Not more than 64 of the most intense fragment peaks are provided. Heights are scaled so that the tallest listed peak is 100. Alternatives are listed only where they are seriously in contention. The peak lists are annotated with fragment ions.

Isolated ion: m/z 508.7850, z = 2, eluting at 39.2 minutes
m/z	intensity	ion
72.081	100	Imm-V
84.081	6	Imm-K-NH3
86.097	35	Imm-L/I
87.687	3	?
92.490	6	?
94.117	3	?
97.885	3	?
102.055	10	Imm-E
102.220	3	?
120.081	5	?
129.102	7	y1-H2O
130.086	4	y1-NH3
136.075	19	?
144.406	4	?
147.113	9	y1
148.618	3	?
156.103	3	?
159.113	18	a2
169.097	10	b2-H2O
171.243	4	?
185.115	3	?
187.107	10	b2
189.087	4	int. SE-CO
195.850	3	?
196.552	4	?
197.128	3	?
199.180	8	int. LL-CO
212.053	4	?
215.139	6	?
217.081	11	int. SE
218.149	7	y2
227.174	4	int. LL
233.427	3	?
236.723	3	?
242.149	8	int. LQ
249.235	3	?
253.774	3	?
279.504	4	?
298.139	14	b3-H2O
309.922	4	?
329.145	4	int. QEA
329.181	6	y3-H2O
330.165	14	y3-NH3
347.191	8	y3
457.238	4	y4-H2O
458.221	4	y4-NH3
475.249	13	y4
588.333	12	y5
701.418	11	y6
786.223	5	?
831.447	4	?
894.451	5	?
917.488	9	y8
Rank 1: VSELLQEAK (very strong, 99%)
Molecular formula: C44H77N11O16; Theoretical neutral mass: 1015.5550 Da; Error: +0.5 ppm; Explained intensity: 75%; Backbone bonds with an ion: 8 of 8; Organism: Sparus aurata; Observed mass: 1015.555 Da

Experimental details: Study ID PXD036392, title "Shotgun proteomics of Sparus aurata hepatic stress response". Origin (species): Sparus aurata. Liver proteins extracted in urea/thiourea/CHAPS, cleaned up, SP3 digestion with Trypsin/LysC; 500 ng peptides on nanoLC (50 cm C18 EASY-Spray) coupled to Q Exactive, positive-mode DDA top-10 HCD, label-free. The sample: material: liver; trial: overcrowding; time: 54 days. Digested with trypsin. The instrument used was Q Exactive.